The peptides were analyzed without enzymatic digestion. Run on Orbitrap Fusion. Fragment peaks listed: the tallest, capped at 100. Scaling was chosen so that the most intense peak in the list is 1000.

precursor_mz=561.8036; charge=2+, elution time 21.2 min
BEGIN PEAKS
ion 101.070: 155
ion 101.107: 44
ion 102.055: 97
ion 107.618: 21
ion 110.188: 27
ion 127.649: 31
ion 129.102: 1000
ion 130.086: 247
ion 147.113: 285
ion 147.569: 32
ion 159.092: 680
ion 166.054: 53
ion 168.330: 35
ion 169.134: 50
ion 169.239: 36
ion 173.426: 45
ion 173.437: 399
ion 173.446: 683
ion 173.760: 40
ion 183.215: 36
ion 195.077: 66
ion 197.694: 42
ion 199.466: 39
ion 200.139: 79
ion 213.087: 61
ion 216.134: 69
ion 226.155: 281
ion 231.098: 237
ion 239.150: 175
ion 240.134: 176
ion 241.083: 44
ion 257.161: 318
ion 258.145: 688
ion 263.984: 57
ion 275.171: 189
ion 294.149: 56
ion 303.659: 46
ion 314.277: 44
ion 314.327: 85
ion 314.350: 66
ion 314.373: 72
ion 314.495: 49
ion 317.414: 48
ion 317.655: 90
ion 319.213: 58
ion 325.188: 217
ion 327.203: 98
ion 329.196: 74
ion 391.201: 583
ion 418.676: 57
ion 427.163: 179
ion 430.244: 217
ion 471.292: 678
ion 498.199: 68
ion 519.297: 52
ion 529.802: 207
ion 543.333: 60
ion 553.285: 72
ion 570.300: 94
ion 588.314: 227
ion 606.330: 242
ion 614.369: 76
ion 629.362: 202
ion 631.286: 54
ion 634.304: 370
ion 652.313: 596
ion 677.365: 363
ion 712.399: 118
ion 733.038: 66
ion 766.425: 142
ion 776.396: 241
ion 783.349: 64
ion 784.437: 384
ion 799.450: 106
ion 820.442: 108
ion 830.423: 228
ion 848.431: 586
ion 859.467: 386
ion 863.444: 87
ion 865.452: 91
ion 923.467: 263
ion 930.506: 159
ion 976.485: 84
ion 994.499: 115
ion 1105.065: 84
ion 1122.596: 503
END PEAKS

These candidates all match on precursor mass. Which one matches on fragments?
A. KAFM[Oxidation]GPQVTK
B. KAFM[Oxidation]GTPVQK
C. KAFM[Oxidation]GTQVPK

B (KAFM[Oxidation]GTPVQK). For the b and y ions, the match counts are 7 for A, 11 for B and 9 for C.

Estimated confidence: 0.99
Fragment matches: 101.070 is imm Q, 101.107 is a1, 129.102 is y1-18, 130.086 is y1-17, 147.113 is y1, 200.139 is b2, 257.161 is y2-18, 258.145 is y2-17, 275.171 is y2, 317.655 is b6-18(2+), 319.213 is a3, 325.188 is internal PVQ, 329.196 is b3-18, 430.244 is b4-64, 471.292 is y4, 529.802 is parent-64(2+), 553.285 is parent-17(2+), 588.314 is b6-64, 629.362 is y6, 634.304 is b6-18, 652.313 is b6, 712.399 is y7-64, 776.396 is y7, 784.437 is b8-64, 820.442 is a8, 830.423 is b8-18, 848.431 is b8, 859.467 is y8-64, 923.467 is y8, 930.506 is y9-64, 976.485 is b9, 994.499 is y9, 1122.596 is parent